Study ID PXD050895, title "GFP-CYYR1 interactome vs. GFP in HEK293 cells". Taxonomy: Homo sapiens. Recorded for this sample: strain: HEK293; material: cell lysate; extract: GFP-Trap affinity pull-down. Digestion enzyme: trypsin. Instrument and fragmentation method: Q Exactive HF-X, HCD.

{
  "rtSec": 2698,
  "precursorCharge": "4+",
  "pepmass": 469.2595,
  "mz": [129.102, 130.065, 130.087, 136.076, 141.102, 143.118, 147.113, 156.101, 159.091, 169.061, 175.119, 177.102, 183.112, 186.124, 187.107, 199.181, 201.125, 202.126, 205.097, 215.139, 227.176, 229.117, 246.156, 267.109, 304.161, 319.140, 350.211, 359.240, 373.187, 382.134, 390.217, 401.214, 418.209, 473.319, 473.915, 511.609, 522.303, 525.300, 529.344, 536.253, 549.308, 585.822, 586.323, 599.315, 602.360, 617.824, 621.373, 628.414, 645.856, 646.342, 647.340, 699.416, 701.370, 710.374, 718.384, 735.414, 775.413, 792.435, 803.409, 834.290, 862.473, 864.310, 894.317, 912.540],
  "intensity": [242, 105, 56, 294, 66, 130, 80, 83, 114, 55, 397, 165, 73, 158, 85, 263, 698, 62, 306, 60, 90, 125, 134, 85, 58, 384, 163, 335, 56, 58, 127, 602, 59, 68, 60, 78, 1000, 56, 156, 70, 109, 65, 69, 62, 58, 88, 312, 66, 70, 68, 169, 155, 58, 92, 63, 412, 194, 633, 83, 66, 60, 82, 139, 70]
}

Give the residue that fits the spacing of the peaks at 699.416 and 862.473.
With a residue mass of 163.063, tyrosine (Y) matches the gap of 163.057.

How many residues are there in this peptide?
The peptide is 15 residues long.

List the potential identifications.
DILIEHYKYPEGIRK
Probability correct: 0.99
Alternatives: none

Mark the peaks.
- y1-H2O, 129.102
- y1-NH3, 130.087
- imm Y, 136.076
- y1, 147.113
- a2, 201.125
- b2, 229.117
- y6(2+), 350.211
- y4, 473.319
- y11(3+), 473.915
- y12(3+), 511.609
- y13(3+), 549.308
- y5, 602.360
- y10(2+), 645.856
- y6, 699.416
- b11(2+), 701.370
- y11(2+), 710.374
- y7, 862.473

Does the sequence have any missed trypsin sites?
2 (after K8 and R14).